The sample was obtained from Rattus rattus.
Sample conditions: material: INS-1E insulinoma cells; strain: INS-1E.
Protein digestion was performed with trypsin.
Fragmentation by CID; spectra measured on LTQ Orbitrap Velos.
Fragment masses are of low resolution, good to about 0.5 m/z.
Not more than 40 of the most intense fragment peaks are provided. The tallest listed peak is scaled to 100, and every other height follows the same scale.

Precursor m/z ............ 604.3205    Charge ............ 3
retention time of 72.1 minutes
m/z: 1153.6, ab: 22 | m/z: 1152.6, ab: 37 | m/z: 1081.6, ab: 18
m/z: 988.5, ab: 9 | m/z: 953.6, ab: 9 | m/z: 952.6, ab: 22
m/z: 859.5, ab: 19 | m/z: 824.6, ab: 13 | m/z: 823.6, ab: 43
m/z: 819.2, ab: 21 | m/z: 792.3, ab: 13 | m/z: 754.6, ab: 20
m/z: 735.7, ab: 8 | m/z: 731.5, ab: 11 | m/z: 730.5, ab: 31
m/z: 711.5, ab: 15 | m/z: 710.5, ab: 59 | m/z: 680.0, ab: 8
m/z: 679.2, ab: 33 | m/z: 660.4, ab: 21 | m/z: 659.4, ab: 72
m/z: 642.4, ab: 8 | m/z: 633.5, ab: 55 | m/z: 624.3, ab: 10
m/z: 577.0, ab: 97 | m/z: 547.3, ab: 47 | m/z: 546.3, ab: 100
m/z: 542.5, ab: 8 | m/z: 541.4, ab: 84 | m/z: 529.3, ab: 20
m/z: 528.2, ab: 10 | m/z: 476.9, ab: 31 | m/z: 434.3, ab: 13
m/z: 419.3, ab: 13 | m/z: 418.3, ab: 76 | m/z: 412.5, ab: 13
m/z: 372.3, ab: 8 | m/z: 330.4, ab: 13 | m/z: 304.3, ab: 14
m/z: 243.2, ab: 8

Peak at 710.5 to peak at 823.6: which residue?
Here the gap is 113.1, a match for leucine or isoleucine (L/I) with its residue mass of 113.1.

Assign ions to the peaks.
304.3 y(2) +ER, 418.3 y(3) +N, 546.3 y(4) +Q, 659.4 y(5) +L, 330.4 y(5)^2+, 730.5 y(6) +A, 859.5 y(7) +E, 988.5 y(8) +E, 434.3 b(1) +[iTRAQ8plex]-E, 710.5 b(3) +LY, 823.6 b(4) +L, 412.5 b(4)^2+, 952.6 b(5) +E, 476.9 b(5)^2+, 1081.6 b(6) +E, 541.4 b(6)^2+, 1152.6 b(7) +A, 577.0 b(7)^2+, 633.5 b(8)^2+ +L, 754.6 b(10)^2+ +QN, 819.2 b(11)^2+ +E, 529.3 y(4)-NH3, 642.4 y(5)-NH3, 419.3 y(3) M+1, 660.4 y(5) M+1, 711.5 b(3) M+1, 731.5 y(6) M+1, 824.6 b(4) M+1, 953.6 b(5) M+1, 1153.6 b(7) M+1

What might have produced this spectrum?
[iTRAQ8plex]-ELYLEEALQNER (prob. 99%)

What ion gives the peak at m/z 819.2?
You are looking at b(11)^2+ at m/z 819.2, which corresponds to the first 11 residues (ELYLEEALQNE), charge 2+.

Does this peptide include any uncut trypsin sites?
No, none.